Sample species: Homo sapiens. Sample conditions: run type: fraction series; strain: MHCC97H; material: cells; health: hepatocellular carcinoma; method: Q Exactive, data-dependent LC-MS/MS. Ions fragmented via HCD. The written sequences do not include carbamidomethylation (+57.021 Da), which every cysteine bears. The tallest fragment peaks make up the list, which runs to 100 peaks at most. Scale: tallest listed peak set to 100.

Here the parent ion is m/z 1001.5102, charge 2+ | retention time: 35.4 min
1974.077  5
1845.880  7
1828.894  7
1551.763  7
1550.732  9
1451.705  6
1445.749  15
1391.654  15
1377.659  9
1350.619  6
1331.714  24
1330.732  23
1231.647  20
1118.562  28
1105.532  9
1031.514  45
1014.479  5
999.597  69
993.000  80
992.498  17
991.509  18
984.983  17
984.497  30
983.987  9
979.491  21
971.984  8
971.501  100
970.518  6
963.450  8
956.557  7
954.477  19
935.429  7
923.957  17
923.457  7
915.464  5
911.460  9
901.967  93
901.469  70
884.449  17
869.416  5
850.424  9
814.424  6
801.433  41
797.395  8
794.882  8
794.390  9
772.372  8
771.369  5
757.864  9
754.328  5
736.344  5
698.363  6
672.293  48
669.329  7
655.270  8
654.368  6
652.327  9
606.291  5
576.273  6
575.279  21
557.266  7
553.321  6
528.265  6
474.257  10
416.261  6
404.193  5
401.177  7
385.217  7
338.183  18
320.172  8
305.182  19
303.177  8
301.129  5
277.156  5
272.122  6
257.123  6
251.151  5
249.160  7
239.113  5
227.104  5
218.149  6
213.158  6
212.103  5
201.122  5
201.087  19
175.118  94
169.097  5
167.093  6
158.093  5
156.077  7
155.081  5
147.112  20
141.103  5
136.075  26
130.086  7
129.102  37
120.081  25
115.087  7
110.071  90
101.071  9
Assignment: AEAERDVLFPGYTHLQR (high, 99%)
Monoisotopic mass: 2001.0068 Da | Bonds covered: 13 of 16 | Protein match: Argininosuccinate lyase (ASL, P04424) | Protein's organism: Homo sapiens | Precursor neutral mass: 2001.006 Da | Stretches of unproven order: A1-E2, P10-Y12
Assignments: {"immonium Q": 101.07, "immonium H": 110.07, "immonium F": 120.08, "immonium Y": 136.08, "internal PG": 155.08, "y_1-NH3": 158.09, "y_1": 175.12, "b_2": 201.09, "internal VL": 213.16, "internal TH": 239.11, "internal HL": 251.15, "b_3": 272.12, "y_2": 303.18, "internal ERD": 401.18, "y_3": 416.26, "y_4": 553.32, "b_5": 557.27, "y_5": 654.37, "b_6-NH3": 655.27, "internal PGYTHL": 669.33, "b_6": 672.29, "b_7-NH3": 754.33, "b_7": 771.37, "y_13++": 801.43, "b_15++": 850.42, "b_8": 884.45, "y_15++": 901.47, "y_15++ M+1": 901.97, "y_8-NH3": 954.48, "y_8": 971.50, "prec-H2O++": 992.50, "prec-NH3++": 993.00, "b_9-NH3": 1014.48, "b_9": 1031.51, "y_9": 1118.56, "y_10": 1231.65, "y_11": 1330.73, "y_12": 1445.75}